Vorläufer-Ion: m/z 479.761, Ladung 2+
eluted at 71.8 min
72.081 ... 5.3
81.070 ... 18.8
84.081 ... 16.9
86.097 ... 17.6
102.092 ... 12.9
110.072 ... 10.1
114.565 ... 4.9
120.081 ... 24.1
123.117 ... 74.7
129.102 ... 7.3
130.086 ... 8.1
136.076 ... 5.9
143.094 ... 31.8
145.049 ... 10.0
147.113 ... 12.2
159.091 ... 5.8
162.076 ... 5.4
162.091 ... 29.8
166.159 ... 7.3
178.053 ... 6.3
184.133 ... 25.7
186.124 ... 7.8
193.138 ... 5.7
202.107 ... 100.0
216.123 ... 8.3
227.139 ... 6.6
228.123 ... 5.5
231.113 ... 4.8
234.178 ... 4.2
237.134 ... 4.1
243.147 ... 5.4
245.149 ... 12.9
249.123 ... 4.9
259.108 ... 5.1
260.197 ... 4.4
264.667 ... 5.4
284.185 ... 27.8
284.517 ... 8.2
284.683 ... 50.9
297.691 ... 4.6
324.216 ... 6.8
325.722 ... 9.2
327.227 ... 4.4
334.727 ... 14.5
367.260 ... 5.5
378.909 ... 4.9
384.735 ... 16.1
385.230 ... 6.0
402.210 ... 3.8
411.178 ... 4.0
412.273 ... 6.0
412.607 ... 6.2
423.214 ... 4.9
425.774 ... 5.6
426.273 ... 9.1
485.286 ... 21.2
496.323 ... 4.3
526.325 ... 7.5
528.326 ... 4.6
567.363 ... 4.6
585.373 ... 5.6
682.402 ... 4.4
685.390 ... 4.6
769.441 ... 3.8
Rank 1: (ac)-FSWHVIK
Confidence: leaning, 70%
Also possible: nothing close
Fragment matches:
147.113,y1
260.197,y2
496.323,y4
682.402,y5
769.441,y6
129.102,y1-H2O
130.086,y1-NH3
259.108,b2-H2O
162.091,a1
249.123,a2
72.081,V immonium
84.081,K-NH3 immonium
86.097,L/I immonium
110.072,H immonium
120.081,F immonium
159.091,W immonium

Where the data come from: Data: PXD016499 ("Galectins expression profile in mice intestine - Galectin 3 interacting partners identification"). Derived from Mus musculus. The proteins had been digested by trypsin. Fragmented using HCD.